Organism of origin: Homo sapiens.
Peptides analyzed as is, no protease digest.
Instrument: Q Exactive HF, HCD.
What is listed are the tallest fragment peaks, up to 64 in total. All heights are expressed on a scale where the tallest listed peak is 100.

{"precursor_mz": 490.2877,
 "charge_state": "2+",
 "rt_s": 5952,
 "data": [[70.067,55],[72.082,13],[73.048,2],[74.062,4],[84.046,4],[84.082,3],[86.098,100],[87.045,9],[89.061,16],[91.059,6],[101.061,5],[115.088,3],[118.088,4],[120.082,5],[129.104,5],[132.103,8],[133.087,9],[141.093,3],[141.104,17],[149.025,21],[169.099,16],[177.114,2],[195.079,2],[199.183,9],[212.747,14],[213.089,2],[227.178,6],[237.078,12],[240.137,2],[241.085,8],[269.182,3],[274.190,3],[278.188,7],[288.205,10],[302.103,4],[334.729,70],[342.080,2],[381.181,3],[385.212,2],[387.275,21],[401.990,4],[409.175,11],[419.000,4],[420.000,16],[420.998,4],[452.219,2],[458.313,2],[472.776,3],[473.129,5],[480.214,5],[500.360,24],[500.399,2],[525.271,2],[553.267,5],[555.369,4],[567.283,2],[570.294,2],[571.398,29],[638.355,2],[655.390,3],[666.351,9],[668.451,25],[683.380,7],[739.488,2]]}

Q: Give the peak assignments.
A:
y(1) +L	132.103
y(2) +R	288.205
y(3) +V	387.275
y(4) +L	500.360
y(5) +A	571.398
y(6) +P	668.451
y(6)++	334.729
y(7) +A	739.488
b(2) +(-17.03)-QE	241.085
b(4) +AP	409.175
b(5) +A	480.214
a(1)	84.046
a(2)	213.089
a(4)	381.181
a(5)	452.219
int AP-CO	141.104
int AP	169.099
int APA	240.137
immonium P	70.067
immonium V	72.082
immonium L/I	86.098

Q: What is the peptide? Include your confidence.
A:
#1 (-17.03)-QEAPALVRL: high

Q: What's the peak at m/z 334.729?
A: Peak at m/z 334.729, assigned y(6)++: the last 6 residues (PALVRL), charge 2+.